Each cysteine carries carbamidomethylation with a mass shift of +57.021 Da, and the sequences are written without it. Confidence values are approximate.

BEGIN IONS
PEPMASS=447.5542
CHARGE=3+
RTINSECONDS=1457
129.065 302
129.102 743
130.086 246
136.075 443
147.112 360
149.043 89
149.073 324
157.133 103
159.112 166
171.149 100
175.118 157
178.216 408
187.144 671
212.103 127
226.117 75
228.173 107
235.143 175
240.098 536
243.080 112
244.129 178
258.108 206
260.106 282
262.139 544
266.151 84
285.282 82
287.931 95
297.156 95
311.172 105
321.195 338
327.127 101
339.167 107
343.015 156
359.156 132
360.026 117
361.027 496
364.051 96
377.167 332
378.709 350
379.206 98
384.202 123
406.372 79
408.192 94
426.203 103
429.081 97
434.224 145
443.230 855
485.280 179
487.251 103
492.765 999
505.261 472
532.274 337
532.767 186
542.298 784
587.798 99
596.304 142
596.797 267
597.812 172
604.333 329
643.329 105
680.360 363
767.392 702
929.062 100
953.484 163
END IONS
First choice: MQQSVYVKDDK (0.99)
PTMs: none
Molecular formula: C57H93N15O20S
Calculated mass: 1339.6442 Da
Matched intensity: 37%
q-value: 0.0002
Organism: Homo sapiens
Order not shown by the fragments: M1-Q2, Q3-V5
Peak labels:
y1-H2O 129.102
y1-NH3 130.086
imm(Y) 136.075
y1 147.112
b2-NH3 243.080
y2-H2O 244.129
b2 260.106
y2 262.139
y3-H2O 359.156
y3 377.167
y6^2+ 384.202
y4-H2O 487.251
y4 505.261
y9-H2O^2+ 532.274
y9-NH3^2+ 532.767
y10-H2O^2+ 596.304
y10-NH3^2+ 596.797
y5 604.333
y6 767.392

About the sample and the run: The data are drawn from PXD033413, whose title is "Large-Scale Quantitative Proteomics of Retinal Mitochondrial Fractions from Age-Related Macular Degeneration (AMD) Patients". The sample derives from Homo sapiens. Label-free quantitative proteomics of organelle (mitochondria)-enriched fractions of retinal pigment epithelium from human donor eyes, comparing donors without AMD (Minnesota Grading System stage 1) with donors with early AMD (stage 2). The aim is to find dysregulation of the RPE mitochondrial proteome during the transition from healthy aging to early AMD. Proteolysis was carried out with trypsin. These spectra were measured on Orbitrap Fusion Lumos.